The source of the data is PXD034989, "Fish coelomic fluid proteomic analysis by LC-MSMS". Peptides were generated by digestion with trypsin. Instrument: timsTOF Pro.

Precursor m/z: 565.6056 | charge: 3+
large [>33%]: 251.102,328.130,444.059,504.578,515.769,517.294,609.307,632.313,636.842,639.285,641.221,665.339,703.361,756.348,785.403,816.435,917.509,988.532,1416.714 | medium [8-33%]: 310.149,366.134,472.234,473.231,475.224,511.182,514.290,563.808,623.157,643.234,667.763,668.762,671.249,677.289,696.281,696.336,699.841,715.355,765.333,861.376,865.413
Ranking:
  DYSGFHATIADLQEK, probability 0.99
Chemical formula: C75H111N19O26; Monoisotopic mass: 1693.7948 Da; Error: +0.1 ppm; Matched intensity: 45%; Bonds covered: 9 of 14; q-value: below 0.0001; Neutral mass: 1693.795 Da; Order taken from the database: D1-Y2, F5-H6, L12-K15
Interpreted peaks: 251.102 a2, 310.149 int HAT, 366.134 b3, 517.294 y4, 632.313 y5, 636.842 y11++, 665.339 y12++, 699.841 y13-H2O++, 703.361 y6, 816.435 y7, 917.509 y8, 988.532 y9, 1416.714 y13